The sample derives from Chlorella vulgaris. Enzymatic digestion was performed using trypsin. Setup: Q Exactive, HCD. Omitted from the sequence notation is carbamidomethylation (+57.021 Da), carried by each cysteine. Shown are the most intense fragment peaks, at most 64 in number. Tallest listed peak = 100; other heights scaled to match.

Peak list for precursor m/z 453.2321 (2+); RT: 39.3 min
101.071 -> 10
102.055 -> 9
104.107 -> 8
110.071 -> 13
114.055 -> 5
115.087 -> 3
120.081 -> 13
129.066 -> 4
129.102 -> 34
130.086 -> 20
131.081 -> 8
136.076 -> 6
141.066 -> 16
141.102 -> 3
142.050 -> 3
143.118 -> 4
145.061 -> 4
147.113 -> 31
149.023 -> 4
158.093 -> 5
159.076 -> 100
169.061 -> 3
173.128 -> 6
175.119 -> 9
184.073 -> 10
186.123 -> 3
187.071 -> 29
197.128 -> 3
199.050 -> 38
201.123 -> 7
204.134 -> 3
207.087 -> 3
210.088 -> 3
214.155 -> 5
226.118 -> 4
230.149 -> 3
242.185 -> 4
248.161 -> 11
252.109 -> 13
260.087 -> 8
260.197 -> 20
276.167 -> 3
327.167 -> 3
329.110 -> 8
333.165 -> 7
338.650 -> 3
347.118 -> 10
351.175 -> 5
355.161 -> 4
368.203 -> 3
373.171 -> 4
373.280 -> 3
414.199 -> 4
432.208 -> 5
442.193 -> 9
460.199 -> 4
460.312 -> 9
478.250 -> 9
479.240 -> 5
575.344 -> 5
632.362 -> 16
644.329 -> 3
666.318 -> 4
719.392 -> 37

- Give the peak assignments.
  y1-H2O = 129.102; y1-NH3 = 130.086; int. SG = 145.061; y1 = 147.113; a2 = 159.076; b2-H2O = 169.061; int. SI-CO = 173.128; b2 = 187.071; int. SI = 201.123; y2-H2O = 242.185; int. SGD = 260.087; y2 = 260.197; int. SGDS = 347.118; int. GDSI = 373.171; y3 = 373.280; y4 = 460.312; y5 = 575.344; y6 = 632.362; y7 = 719.392

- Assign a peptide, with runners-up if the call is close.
  DASGDSILK
Confidence in the match: 0.99

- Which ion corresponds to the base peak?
  What appears at m/z 159.076 is a2, namely the first 2 residues (DA), charge 1+, minus CO.